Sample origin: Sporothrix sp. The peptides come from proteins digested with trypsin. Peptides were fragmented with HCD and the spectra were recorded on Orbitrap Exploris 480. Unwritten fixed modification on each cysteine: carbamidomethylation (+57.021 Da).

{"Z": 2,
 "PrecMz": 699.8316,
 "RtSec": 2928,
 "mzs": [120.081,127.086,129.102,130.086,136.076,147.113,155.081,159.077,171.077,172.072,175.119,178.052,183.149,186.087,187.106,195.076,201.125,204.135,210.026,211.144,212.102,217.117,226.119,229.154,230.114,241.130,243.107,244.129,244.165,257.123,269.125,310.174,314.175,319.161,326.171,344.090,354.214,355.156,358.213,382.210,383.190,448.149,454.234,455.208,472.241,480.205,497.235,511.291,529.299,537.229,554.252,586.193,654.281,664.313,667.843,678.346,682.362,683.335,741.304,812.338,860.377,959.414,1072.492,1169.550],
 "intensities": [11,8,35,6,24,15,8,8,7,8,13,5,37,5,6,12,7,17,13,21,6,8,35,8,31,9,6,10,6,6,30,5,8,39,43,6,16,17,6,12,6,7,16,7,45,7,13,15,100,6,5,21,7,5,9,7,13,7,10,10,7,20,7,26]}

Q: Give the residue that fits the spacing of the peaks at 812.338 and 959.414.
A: Gap of 147.076 observed, consistent with residue mass 147.068 for phenylalanine (F).

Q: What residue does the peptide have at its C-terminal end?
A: Lysine, i.e. K.

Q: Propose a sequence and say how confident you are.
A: TQPLFASGGDDYK [confident, 99%]

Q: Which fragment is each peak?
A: {"147.113": "y1", "310.174": "y2", "654.281": "y6", "741.304": "y7", "812.338": "y8", "959.414": "y9", "480.205": "y9++", "1072.492": "y10", "1169.550": "y11", "230.114": "b2", "129.102": "y1-H2O", "130.086": "y1-NH3", "212.102": "b2-H2O", "120.081": "immonium F", "136.076": "immonium Y"}